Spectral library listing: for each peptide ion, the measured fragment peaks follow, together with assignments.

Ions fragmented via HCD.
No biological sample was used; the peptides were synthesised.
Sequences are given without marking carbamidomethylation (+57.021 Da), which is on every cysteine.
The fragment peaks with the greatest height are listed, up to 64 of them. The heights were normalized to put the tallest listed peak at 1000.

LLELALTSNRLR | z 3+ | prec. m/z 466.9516
175.119[13] = y1+
199.180[218] = a2+
215.139[16] = int(LT)
227.175[90] = b2+
243.134[18] = int(LE)
356.218[23] = b3+
373.717[17] = y6++
430.259[33] = y7++
522.320[222] = y9++
577.836[66] = y10-H2O++
586.841[1000] = y10++
643.383[279] = y11++
729.401[13] = y6-NH3+
Reliability: 99%

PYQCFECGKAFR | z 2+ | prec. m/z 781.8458
101.071[96] = Q immonium
120.080[27] = F immonium
129.102[40]
136.076[179] = Y immonium
146.092[44]
175.119[202] = y1+
181.097[79]
233.128[947] = a2+
261.123[542] = b2+
272.070[37]
275.102[30]
277.118[35] = int(FE)
278.150[53]
280.112[32]
289.096[64] = int(QC)
292.129[131] = int(YQ)
322.187[131] = y2+
346.153[35] = int(CGK)
361.188[40] = a3+
371.171[33] = b3-H2O+
389.181[425] = b3+
393.224[256] = y3+
406.209[43]
419.138[53] = int(CFE-H2O)
436.165[28] = int(QCF)
437.149[40] = int(CFE)
452.159[45] = int(YQC)
458.205[49]
507.746[44] = y8++
521.218[65] = a4+
521.317[56] = y4+
549.212[122] = b4+
565.204[29] = int(QCFE)
578.341[227] = y5+
587.761[143] = y9++
634.274[33]
642.782[408] = y10-H2O++
643.278[679] = y10-NH3++
651.788[248] = y10++
666.354[39]
668.287[29] = a5+
696.278[33] = b5+
715.803[102]
721.344[39] = y6-NH3+
733.321[298] = y11++
738.370[467] = y6+
738.811[29]
749.388[51]
764.353[52]
772.845[45] = p-H2O++
773.330[115] = p-NH3++
825.325[46] = b6+
849.397[51] = y7-H2O+
867.413[449] = y7+
997.454[41] = y8-NH3+
1014.480[626] = y8+
1083.515[38]
1156.495[30] = y9-H2O+
1157.496[74]
1174.511[1000] = y9+
1284.554[65] = y10-H2O+
1285.548[297] = y10-NH3+
1302.570[567] = y10+
1465.641[201] = y11+
Reliability: 99%